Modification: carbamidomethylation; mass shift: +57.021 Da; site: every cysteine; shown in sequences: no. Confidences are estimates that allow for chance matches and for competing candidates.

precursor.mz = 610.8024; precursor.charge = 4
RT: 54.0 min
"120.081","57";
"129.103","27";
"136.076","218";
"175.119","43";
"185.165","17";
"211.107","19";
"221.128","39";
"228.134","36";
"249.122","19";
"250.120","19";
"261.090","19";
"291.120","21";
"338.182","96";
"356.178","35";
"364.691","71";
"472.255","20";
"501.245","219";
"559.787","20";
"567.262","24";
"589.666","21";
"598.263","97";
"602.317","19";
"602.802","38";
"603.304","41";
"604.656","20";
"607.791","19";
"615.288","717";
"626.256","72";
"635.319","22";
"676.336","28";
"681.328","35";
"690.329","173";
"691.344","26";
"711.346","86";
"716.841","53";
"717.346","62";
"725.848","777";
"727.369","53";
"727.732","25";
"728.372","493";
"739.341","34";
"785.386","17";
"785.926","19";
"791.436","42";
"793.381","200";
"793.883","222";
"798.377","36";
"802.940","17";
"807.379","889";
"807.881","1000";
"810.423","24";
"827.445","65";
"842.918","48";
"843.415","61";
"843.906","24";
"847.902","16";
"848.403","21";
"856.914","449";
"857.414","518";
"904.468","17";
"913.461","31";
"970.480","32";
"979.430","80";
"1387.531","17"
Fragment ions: 120.081 [imm. F], 136.076 [imm. Y], 175.119 [y1], 228.134 [int(LN)], 249.122 [a2], 338.182 [y2], 356.178 [y5-NH3(2+)], 364.691 [y5(2+)], 472.255 [int(PGVFA)], 501.245 [y3], 567.262 [b9(2+)], 598.263 [y4-NH3], 607.791 [b10-H2O(2+)], 615.288 [y4], 635.319 [int(PGVFAY)], 681.328 [b11-H2O(2+)], 690.329 [b11(2+)], 711.346 [y5-NH3], 716.841 [b12-H2O(2+)], 717.346 [b12-H2O(2+) isotope], 725.848 [b12(2+)], 728.372 [y5], 798.377 [b13-H2O(2+)], 807.379 [b13(2+)], 807.881 [b13(2+) isotope], 827.445 [y6], 847.902 [b14-H2O(2+)], 848.403 [b14-NH3(2+)], 856.914 [b14(2+)], 857.414 [b14(2+) isotope], 913.461 [b15(2+)], 970.480 [b16(2+)]
Matches:
  EFFFDRHPGVFAYVLNYYR (99%)
Measured neutral mass: 2439.180 Da
Order taken from the database: E1-G9, V10-F11

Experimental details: Recorded for this sample: run type: standard. Fragmentation method: HCD. No biological sample was used; the peptides were synthesised.